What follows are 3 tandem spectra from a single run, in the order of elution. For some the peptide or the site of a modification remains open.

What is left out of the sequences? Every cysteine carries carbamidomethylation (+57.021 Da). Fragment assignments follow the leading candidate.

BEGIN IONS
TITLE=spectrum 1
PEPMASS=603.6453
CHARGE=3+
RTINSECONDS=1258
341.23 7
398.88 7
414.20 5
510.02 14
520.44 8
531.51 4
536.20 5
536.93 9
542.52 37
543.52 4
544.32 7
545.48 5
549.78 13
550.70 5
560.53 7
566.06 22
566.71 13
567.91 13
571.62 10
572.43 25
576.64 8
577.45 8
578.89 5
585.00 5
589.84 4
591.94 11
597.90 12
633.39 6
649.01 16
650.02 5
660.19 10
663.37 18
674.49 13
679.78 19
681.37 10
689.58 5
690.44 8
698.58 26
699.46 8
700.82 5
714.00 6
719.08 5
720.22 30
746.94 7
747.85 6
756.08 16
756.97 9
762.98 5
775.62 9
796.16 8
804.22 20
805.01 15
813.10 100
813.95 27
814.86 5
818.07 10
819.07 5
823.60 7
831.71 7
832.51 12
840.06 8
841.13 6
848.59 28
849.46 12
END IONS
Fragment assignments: {"544.32": "y5", "681.37": "y6", "520.44": "y9++", "649.01": "y11++", "698.58": "y12++", "756.08": "y13++", "813.10": "y14++", "542.52": "y14+++", "848.59": "y15++", "633.39": "b11++", "775.62": "b14++", "663.37": "y6-H2O", "597.90": "prec-H2O+++"}
Proposed peptide: LANDVKENEDHLNGLK 99%
Monoisotopic mass: 1807.9064 Da
Matched intensity: 38%
Bond coverage: 9 of 15
Protein match: Laminin subunit alpha-2 (LAMA2, P24043)
Organism: Homo sapiens
Neutral mass: 1807.914 Da

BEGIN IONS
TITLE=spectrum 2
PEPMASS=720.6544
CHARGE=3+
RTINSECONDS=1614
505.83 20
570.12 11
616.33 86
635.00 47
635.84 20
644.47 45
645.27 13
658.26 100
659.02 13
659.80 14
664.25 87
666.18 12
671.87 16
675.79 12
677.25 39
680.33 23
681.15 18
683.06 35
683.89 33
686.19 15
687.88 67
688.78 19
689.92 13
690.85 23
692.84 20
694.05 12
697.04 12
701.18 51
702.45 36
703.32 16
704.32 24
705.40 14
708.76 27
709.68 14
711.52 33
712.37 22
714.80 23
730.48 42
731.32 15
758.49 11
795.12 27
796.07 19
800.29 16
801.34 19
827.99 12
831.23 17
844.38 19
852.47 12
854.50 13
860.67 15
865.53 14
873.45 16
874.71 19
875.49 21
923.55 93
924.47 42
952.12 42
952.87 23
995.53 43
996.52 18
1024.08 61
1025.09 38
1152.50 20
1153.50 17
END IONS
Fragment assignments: {"800.29": "y6", "644.47": "y11++", "795.12": "y14++", "923.55": "y16++", "616.33": "y16+++", "952.12": "y17++", "635.00": "y17+++", "995.53": "y18++", "664.25": "y18+++", "1024.08": "y19++", "758.49": "b8", "873.45": "b9", "701.18": "y5 or b7", "730.48": "y13++ or b15++", "714.80": "prec-H2O+++"}
Proposed peptide: IGSGPCEGDYGGPLVCEQHK 99%
Monoisotopic mass: 2158.9412 Da
Matched intensity: 39%
Bond coverage: 8 of 19
Protein match: Hepatocyte growth factor (HGF, P14210)
Organism: Homo sapiens
Neutral mass: 2158.941 Da

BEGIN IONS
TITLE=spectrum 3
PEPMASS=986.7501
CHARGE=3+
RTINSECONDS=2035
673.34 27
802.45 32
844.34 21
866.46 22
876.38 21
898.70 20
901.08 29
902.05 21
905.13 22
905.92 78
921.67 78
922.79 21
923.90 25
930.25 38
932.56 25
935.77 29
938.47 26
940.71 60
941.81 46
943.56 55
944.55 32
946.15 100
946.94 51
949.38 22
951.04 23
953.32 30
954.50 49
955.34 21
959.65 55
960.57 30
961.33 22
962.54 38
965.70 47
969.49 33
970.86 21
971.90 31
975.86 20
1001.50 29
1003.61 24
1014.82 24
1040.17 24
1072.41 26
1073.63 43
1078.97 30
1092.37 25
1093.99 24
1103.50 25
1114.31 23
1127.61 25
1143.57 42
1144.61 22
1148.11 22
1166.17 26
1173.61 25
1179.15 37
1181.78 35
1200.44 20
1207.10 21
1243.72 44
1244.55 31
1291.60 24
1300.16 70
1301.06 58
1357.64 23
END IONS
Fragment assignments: {"802.45": "y7", "930.25": "y8", "1001.50": "y9", "1072.41": "y10", "1200.44": "y11", "1014.82": "b19++", "1078.97": "b20++", "1179.15": "b22++", "1243.72": "b23++", "1300.16": "b24++", "673.34": "y6 or b6", "1143.57": "y21++ or b21++"}
Proposed peptide: KQDDADQDM[Oxidation]M[Oxidation]MAGMASQAAQEAEINAR 15%; alternatively KQDDADQDM[Oxidation]MMAGM[Oxidation]ASQAAQEAEINAR 15%; alternatively KQDDADQDMM[Oxidation]MAGM[Oxidation]ASQAAQEAEINAR 15%; alternatively KQDDADQDMMM[Oxidation]AGM[Oxidation]ASQAAQEAEINAR 15%; alternatively other 40%
Neutral mass: 2957.228 Da

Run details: Taxon: Homo sapiens. Sample details: material: epiretinal membrane; clinical group: idiopathic epiretinal membrane. Peptides were produced with trypsin as the protease. Mass spectrometer: Orbitrap Fusion. Fragmentation method: CID. Low-resolution MS/MS; allow 0.5 m/z on fragment masses.